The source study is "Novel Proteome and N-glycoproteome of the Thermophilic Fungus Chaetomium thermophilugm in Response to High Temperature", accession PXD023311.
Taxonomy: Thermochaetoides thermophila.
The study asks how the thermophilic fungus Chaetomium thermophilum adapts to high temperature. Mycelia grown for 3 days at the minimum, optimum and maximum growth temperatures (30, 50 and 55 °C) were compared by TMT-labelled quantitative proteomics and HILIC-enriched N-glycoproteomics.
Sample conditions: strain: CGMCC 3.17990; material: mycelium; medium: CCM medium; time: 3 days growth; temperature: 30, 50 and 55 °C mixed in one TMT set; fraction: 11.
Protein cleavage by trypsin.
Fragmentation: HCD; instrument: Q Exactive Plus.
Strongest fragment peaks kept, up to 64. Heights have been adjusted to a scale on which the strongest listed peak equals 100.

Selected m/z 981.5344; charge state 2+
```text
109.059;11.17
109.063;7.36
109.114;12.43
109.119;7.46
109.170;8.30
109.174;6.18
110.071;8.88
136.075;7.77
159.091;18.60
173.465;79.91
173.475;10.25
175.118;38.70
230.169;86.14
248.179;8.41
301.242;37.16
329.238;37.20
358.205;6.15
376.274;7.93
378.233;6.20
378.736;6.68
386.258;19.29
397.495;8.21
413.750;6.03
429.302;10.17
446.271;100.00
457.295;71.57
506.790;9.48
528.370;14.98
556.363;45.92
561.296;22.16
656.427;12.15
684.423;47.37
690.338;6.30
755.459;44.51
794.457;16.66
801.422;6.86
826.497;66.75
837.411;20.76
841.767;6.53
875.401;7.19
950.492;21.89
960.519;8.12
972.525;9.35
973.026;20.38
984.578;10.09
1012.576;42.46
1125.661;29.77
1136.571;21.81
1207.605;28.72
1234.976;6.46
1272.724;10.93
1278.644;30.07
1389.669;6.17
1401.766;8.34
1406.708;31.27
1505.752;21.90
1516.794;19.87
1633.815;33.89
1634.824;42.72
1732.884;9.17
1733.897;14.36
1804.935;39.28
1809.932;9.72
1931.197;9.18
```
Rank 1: [+229.1629]-VGAVQAAWIFEDASLR (99%)
Modifications: a TMT 6/10/11-plex tag on the N-terminus
Formula: C87[13C]4H141N22[15N]O25
Theoretical neutral mass: 1961.0574 Da
Intensity explained: 74%
Protein's organism: Chaetomium thermophilum
Neutral mass: 1961.054 Da
Order not fixed by the main ion series: A13-L15
Labelled peaks: 175.118 y1, 446.271 y4, 561.296 y5, 690.338 y6, 837.411 y7, 950.492 y8, 1136.571 y9, 1207.605 y10, 1278.644 y11, 1406.708 y12, 1633.815 y15, 329.238 b1, 386.258 b2, 457.295 b3, 556.363 b4, 684.423 b5, 755.459 b6, 826.497 b7, 1012.576 b8, 1125.661 b9, 1272.724 b10, 1401.766 b11, 1516.794 b12, 358.205 y3-NH3, 1389.669 y12-NH3, 301.242 a1, 429.302 a3, 528.370 a4, 656.427 a5, 984.578 a8, 972.525 precursor-H2O++, 973.026 precursor-NH3++, 159.091 imm W, 230.169 cleaved tag, 1634.824 y15 13C